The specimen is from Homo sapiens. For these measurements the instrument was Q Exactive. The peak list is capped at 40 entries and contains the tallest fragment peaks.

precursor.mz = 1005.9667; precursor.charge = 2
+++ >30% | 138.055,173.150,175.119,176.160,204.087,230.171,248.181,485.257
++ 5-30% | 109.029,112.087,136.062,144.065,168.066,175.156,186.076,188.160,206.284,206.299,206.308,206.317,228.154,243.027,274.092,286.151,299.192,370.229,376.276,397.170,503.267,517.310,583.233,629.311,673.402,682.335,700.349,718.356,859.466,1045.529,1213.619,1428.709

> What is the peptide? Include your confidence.
(tmt)-S(ph)ADGSAPAGEGEGVTLQR
How sure: 0.99
Other candidates: n/a

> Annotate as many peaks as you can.
230.171 (tag ion), 485.257 (b(3)-H3PO4+), 175.119 (y(1)+), 1213.619 (y(12)+), 673.402 (y(6)+), 1428.709 (y(15)+), 370.229 (b(2)-H3PO4+), 859.466 (y(8)+), 700.349 (b(6)-H3PO4+), 583.233 (b(3)+), 397.170 (b(1)+), 286.151 (y(2)-NH3+), 629.311 (b(5)-H3PO4+), 112.087 (imm R-NH3), 517.310 (y(4)+), 1045.529 (y(10)+)

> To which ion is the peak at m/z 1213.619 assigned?
The ion observed at m/z 1213.619 is y(12)+. It represents the last 12 residues (PAGEGEGVTLQR), charge 1+.

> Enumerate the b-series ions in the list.
b1 and b3.

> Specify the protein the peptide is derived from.
Large neutral amino acids transporter small subunit 1 (SLC7A5, Q01650), residues 31 to 48.

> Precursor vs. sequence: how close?
The m/z calculates to 1005.9702, so the error is -3.5 ppm.